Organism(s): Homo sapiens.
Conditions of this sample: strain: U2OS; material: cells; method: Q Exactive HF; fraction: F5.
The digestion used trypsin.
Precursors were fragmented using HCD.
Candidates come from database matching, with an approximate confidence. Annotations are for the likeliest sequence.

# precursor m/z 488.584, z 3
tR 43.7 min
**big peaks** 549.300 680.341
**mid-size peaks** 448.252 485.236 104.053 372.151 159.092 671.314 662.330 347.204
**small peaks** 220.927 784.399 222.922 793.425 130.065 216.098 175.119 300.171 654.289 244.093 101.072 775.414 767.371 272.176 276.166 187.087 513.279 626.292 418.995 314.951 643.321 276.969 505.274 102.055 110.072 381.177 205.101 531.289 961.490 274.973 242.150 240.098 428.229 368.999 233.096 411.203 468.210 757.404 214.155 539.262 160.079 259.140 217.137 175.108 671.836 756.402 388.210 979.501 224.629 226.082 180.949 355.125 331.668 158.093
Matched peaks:
y(1): 175.119
y(2): 276.166
y(3): 347.204
y(4): 448.252
y(4)^2: 224.629
y(5): 549.300
y(6): 680.341
y(7): 793.425
y(8): 979.501
b(2): 244.093
b(3): 372.151
b(4): 485.236
b(5): 671.314
b(6): 784.399
y(1)-NH3: 158.093
y(2)-NH3: 259.140
y(5)-H2O: 531.289
y(6)-H2O: 662.330
y(6)-H2O^2: 331.668
y(7)-H2O: 775.414
y(7)-H2O^2: 388.210
y(8)-H2O: 961.490
b(2)-H2O: 226.082
b(3)-NH3: 355.125
b(4)-NH3: 468.210
b(5)-NH3: 654.289
b(6)-NH3: 767.371
a(2): 216.098
a(5): 643.321
a(6): 756.402
internal MT-CO: 205.101
internal QL-CO: 214.155
internal MT: 233.096
internal QL: 242.150
internal LW-CO: 272.176
internal LW: 300.171
internal QLW: 428.229
Q immonium: 101.072
E immonium: 102.055
M immonium: 104.053
W immonium: 159.092
Candidates, best first:
1) NEQLWIMTTATR, probability 99%
Mods: none | Formula: C63H102N18O20S | Theoretical neutral mass: 1462.7238 Da | Bonds covered: 10 of 11 | Protein: Zinc finger protein 226 (ZNF226, Q9NYT6) | Position in protein: 62-73 | Order not shown by the fragments: N1-E2